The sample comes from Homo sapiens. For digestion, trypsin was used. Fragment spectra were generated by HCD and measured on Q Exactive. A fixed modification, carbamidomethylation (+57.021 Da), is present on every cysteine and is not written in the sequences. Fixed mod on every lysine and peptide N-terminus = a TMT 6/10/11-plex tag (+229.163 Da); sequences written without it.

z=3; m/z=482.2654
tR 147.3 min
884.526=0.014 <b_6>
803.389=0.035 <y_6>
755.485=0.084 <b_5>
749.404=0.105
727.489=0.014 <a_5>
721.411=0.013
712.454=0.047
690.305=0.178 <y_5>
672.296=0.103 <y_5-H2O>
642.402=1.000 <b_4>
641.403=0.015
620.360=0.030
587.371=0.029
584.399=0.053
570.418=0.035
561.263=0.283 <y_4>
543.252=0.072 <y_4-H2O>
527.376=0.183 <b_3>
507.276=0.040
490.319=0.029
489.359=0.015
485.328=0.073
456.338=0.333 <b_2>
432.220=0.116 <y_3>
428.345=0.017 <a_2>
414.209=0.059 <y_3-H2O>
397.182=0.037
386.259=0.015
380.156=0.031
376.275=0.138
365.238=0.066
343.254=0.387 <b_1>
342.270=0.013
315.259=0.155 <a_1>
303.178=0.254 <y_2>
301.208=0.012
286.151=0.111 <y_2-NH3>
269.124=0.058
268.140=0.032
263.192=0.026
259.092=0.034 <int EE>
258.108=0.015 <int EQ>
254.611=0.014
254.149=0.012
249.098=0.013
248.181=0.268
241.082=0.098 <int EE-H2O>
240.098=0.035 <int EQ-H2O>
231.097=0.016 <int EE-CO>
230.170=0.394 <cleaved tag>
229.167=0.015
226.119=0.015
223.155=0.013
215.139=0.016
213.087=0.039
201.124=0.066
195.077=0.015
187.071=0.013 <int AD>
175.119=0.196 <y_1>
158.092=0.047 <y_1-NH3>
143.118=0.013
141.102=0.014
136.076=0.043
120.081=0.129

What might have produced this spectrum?
IIADLEEEQR (prob. 0.99)